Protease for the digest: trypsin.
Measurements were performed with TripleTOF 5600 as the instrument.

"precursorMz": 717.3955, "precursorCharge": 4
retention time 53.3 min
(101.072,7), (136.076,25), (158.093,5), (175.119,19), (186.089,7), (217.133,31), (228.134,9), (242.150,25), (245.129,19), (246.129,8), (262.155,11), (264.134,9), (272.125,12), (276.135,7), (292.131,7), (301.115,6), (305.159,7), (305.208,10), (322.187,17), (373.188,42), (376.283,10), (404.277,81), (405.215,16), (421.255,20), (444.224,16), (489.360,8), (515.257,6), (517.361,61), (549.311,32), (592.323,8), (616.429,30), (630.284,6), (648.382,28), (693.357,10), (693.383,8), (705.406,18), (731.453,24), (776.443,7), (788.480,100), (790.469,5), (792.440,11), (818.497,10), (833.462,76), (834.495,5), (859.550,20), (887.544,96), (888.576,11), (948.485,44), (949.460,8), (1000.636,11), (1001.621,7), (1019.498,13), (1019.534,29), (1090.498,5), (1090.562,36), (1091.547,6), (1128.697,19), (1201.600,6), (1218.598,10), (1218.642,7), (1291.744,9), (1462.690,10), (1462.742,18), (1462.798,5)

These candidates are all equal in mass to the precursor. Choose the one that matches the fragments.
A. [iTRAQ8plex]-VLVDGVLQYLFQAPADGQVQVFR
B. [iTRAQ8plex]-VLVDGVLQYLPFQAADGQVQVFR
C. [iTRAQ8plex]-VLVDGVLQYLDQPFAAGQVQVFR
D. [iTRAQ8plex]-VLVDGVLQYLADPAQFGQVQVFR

Best fit: B

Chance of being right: 0.99
Peak assignments:
b5	788.480
b6	887.544
b1	404.277
y7	833.462
b2	517.361
y8	948.485
int PFQ	373.188
y10	1090.562
y4	549.311
int PF-CO	217.133
b3	616.429
y9	1019.534
y5	648.382
immonium Y	136.076
int LQ	242.150
b4	731.453
y3	421.255
a6	859.550
y1	175.119
b8	1128.697
int PF	245.129
y13	1462.742
y2	322.187
int PFQA	444.224
int LQY	405.215
int VDG	272.125
b7	1000.636
a1	376.283
b9	1291.744
int QV	228.134
int QY-CO	264.134
immonium Q	101.072
int FQ	276.135
y6	776.443
y11	1218.642
y2-NH3	305.159
int GQ	186.089
int QY	292.131
int DGQ	301.115
int PFQAAD	630.284
int PFQAA	515.257
y11-NH3	1201.600
y1-NH3	158.093